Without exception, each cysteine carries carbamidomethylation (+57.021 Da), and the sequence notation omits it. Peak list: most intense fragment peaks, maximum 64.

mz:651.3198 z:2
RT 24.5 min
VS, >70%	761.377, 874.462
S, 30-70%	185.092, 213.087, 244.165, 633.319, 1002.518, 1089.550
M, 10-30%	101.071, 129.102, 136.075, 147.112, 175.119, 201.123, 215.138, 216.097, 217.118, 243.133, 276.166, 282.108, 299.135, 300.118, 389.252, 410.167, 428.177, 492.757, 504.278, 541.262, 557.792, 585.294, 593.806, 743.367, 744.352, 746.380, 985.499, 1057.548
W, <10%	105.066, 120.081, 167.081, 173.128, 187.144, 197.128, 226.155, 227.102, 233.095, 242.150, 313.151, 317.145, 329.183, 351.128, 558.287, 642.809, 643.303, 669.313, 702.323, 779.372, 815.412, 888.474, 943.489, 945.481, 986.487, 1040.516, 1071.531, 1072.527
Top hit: DPSQLQEDITR
Probability correct: 0.99
Lower-ranked matches: none close
Modified residues: none
Molecular formula: C53H88N16O22
Calculated mass: 1300.6259 Da
Precursor error: -0.7 ppm
Intensity explained: 73%
Backbone bonds with an ion: 10 of 10
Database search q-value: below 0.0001
Order taken from the database: none
Identified fragments:
| m/z | ion |
|---|---|
| 101.071 | immonium Q |
| 175.119 | y1+ |
| 185.092 | a2+ |
| 187.144 | int IT-CO |
| 197.128 | int IT-H2O |
| 213.087 | b2+ |
| 215.138 | int IT |
| 216.097 | int SQ |
| 242.150 | int QL |
| 276.166 | y2+ |
| 282.108 | b3-H2O+ |
| 300.118 | b3+ |
| 313.151 | int PSQ |
| 329.183 | int SQL |
| 389.252 | y3+ |
| 410.167 | b4-H2O+ |
| 428.177 | b4+ |
| 492.757 | y8-H2O++ |
| 504.278 | y4+ |
| 541.262 | b5+ |
| 585.294 | y10-NH3++ |
| 593.806 | y10++ |
| 633.319 | y5+ |
| 642.809 | prec-NH3++ |
| 669.313 | b6+ |
| 743.367 | y6-H2O+ |
| 744.352 | y6-NH3+ |
| 761.377 | y6+ |
| 874.462 | y7+ |
| 985.499 | y8-NH3+ |
| 1002.518 | y8+ |
| 1071.531 | y9-H2O+ |
| 1072.527 | y9-NH3+ |
| 1089.550 | y9+ |

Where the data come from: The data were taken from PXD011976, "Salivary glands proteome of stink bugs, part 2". Derived from Nezara viridula. Experimental condition: material: salivary glands; sex and stage: mature female; extract: soluble protein extract, trypsin digest. Proteins were cut into peptides with trypsin. The spectra were recorded on Q Exactive Plus.